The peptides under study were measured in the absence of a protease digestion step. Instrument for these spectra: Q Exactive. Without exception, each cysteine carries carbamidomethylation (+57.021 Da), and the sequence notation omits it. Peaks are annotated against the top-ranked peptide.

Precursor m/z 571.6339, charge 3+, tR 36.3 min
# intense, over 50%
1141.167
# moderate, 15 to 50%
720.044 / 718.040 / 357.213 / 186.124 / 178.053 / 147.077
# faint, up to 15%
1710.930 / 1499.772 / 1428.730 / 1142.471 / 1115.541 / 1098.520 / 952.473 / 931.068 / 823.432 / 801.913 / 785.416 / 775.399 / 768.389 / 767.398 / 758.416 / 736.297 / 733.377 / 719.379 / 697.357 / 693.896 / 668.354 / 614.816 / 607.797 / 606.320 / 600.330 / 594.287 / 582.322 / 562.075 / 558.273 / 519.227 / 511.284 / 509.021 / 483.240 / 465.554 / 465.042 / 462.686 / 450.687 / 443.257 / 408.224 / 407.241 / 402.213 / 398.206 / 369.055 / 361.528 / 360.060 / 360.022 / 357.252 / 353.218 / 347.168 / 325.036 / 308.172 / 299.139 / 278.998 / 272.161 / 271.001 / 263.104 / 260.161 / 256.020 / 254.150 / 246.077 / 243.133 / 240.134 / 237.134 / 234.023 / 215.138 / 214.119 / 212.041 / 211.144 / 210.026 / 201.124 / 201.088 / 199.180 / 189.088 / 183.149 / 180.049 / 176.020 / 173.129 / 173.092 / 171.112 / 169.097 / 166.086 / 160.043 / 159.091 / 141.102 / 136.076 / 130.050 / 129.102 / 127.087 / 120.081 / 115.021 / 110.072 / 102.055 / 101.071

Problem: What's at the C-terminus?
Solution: Phenylalanine (F)

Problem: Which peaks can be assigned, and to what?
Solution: 102.055: Imm-E; 120.081: Imm-F; 136.076: Imm-Y; 166.086: y1+; 186.124: a2+; 214.119: b2+; 263.104: y2-NH3+; 408.224: y3+; 558.273: y9++; 594.287: y5+; 614.816: y10++; 823.432: y7+; 952.473: y8+; 1098.520: y9-NH3+; 1115.541: y9+; 1428.730: y12+; 1499.772: y13+

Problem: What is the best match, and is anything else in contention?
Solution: NVASLIYETKGEKNF, probability 0.99

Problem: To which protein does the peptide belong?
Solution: Complement component C9 (C9, P02748), residues 198 to 212.